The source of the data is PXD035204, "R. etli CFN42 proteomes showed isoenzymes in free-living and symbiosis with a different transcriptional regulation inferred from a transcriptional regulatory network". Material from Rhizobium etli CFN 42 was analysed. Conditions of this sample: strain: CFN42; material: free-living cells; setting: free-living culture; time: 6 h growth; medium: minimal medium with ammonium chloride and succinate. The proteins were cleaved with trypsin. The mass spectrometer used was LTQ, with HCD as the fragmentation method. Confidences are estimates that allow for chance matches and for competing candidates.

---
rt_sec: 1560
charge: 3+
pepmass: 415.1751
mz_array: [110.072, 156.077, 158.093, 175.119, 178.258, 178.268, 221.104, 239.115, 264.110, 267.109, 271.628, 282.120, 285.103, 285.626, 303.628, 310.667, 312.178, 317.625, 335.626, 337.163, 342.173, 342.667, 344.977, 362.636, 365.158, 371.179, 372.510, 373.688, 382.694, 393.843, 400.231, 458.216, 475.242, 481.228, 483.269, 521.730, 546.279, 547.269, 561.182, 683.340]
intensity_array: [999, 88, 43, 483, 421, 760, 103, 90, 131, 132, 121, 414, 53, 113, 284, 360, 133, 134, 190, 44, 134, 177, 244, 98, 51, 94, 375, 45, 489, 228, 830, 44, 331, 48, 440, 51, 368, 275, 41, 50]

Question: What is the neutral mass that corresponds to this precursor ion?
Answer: Evaluating 3 × (m/z − 1.00728) gives 1242.503 Da.

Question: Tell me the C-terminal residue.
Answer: Residue: arginine (R).

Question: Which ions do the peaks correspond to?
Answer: y1 +R = 175.119 | y2 +H = 312.178 | y3 +Y = 475.242 | y4 +A = 546.279 | y5 +H = 683.340 | y5^2 = 342.173 | b2 +HE = 267.109 | b4 +M[Oxidation]M[Oxidation] = 561.182 | y1-17 = 158.093 | y3-17 = 458.216 | a2 = 239.115 | p-64^3 = 393.843 | immonium H = 110.072

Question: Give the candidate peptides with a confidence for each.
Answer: HEM[Oxidation]M[Oxidation]HAYHR
Conf.: near certain, 99%

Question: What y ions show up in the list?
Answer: y1, y2, y3, y4 and y5.

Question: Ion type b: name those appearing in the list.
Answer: b2 and b4.

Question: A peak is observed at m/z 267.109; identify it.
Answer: The annotation at m/z 267.109 is b2, which stands for the first 2 residues (HE), charge 1+.

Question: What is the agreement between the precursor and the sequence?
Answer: theoretical_mz=415.1747; error=+1.0 ppm.